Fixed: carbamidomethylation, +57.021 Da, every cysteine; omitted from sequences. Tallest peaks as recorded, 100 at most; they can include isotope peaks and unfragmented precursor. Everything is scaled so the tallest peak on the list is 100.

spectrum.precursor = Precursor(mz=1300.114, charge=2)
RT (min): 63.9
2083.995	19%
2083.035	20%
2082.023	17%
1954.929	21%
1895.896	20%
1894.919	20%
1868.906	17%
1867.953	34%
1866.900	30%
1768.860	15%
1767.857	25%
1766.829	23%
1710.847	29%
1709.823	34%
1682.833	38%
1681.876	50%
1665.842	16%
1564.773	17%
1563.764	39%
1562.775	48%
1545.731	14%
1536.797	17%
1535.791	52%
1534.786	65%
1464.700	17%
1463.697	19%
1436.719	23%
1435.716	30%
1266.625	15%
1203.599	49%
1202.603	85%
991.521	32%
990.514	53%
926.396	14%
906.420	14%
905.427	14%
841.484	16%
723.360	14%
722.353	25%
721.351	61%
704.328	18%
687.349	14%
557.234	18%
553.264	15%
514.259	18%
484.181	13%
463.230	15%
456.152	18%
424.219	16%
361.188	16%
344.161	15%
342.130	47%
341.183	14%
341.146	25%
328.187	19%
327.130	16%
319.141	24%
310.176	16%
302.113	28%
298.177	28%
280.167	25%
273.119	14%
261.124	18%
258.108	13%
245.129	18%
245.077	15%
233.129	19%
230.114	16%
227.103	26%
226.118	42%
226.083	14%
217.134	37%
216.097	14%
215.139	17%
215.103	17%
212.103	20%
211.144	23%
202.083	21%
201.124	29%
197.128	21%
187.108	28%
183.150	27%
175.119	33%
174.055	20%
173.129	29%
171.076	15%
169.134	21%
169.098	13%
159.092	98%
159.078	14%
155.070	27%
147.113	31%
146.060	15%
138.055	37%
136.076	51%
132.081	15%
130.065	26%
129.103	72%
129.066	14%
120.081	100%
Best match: SGPFGQIFRPDNFVFGQSGAGNNW
Probability correct: 0.90
Mods: none
Calculated mass: 2598.2040 Da
Intensity explained: 35%
Cleavages seen: 9 of 23
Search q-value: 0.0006
Measured neutral mass: 2598.213 Da
Peptide ends: one end was not made by the enzyme
Order not fixed by the main ion series: S1-I7, F8-R9, P10-D11, N12-F13, S18-N22, N23-W24
Assignments:
120.081: imm F
159.092: imm W
216.097: internal SGA
273.119: internal GQS
302.113: y2-NH3
319.141: y2
327.130: internal PDN
361.188: internal NFV
557.234: b6-NH3
687.349: b7
990.514: b9
991.521: b9 13C
1202.603: b11
1203.599: b11 13C
1435.716: a13
1436.719: a13 13C
1463.697: b13
1464.700: b13 13C
1534.786: a14
1535.791: a14 13C
1536.797: a14 13C2
1545.731: b14-NH3
1562.775: b14
1709.823: b15
1766.829: b16
1894.919: b17

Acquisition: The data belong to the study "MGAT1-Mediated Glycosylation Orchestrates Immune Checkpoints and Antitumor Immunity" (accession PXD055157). This sample is of Homo sapiens origin. enzyme=trypsin. Spectra from Q Exactive Plus, fragmentation method HCD.